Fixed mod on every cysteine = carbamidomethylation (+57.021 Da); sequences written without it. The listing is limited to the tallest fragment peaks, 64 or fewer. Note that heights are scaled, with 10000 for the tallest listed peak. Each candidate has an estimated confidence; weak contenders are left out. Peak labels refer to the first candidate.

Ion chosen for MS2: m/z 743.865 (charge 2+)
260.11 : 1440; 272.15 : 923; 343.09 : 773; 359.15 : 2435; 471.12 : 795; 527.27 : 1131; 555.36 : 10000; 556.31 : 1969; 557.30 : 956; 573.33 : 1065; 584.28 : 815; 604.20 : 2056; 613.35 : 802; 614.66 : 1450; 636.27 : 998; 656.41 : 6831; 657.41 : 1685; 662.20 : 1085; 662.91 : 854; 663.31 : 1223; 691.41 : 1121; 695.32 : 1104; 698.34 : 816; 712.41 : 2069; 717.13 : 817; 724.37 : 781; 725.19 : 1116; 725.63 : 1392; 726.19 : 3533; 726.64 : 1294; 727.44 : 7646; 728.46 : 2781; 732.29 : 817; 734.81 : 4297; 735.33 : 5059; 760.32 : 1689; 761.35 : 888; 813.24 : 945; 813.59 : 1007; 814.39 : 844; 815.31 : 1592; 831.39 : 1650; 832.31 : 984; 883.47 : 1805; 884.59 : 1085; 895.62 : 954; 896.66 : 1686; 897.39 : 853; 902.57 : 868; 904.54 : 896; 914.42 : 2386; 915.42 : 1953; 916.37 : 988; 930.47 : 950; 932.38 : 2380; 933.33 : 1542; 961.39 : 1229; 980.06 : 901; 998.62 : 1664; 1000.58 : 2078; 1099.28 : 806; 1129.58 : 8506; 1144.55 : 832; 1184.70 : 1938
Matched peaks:
471.12 b4-H2O+
555.36 y5+
556.31 y5+ iso1
604.20 b5+
656.41 y6+
657.41 y6+ iso1
727.44 y7+
728.46 y7+ iso1
735.33 precursor-H2O++
760.32 b7+
761.35 b7+ iso1
831.39 b8+
832.31 b8+ iso1
883.47 y9+
884.59 y9+ iso1
914.42 b9-H2O+
932.38 b9+
933.33 b9+ iso1
998.62 y10+
1184.70 y11+
Proposed sequence: NTSWDGVATPSPVR (prob. 99%)
Elemental formula: C64H99N19O22; Calculated mass: 1485.7212 Da; Backbone bonds with an ion: 6 of 13; Source protein: AMP-dependent synthetase/ligase domain-containing protein (AB1Y20_014023, A0AB34IH04); Taxon: Prymnesium parvum

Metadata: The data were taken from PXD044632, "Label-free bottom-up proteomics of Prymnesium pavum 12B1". The sample derives from Prymnesium parvum. Experimental condition: strain: 12B1; material: lyophilized cell pellet; extract: tryptic peptides (urea/SDS lysate). Proteins were digested with trypsin. Instrument: Orbitrap Fusion, CID. Fragment m/z values are accurate only to about 0.5.